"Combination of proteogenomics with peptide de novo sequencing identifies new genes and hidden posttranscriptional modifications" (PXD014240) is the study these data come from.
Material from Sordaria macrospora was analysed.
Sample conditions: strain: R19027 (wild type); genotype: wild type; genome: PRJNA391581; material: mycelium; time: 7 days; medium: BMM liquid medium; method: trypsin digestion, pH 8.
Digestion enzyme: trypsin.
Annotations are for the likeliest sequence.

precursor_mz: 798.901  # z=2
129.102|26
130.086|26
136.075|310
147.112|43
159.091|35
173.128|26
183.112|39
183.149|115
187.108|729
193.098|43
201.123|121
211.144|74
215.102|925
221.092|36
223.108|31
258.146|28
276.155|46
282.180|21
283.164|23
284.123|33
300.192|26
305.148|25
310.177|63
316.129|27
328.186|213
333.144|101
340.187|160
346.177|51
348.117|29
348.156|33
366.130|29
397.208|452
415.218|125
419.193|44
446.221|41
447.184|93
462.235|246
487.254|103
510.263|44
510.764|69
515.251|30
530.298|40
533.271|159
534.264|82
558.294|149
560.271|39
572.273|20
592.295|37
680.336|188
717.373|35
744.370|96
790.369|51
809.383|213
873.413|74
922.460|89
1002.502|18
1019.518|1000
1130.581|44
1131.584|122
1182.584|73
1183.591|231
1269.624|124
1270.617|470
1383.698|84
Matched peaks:
147.11 → y1+
276.16 → y2+
462.24 → y3+
533.27 → y4+
680.34 → y5+
809.38 → y6+
922.46 → y7+
1019.52 → y8+
510.26 → y8++
1182.58 → y9+
1269.62 → y10+
215.10 → b2+
328.19 → b3+
415.22 → b4+
129.10 → y1-H2O+
130.09 → y1-NH3+
258.15 → y2-H2O+
310.18 → b3-H2O+
397.21 → b4-H2O+
560.27 → b5-H2O+
187.11 → a2+
300.19 → a3+
173.13 → int(IS-CO)
183.11 → int(IS-H2O)
183.15 → int(PI-CO)
201.12 → int(IS)
211.14 → int(PI)
316.13 → int(WE)
340.19 → int(PIE)
348.16 → int(SYP)
487.25 → int(PIEF)
558.29 → int(PIEFA)
744.37 → int(PIEFAW)
136.08 → imm(Y)
159.09 → imm(W)
Putative peptide: DVISYPIEFAWEK
How sure: 99%
Alternatives: -
Mods: none; Calculated monoisotopic mass: 1595.7872 Da; Intensity explained: 75%; Cleavages seen: 11 of 12; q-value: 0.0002; Organism: Sordaria macrospora; Residues whose order the peaks leave open: D1-V2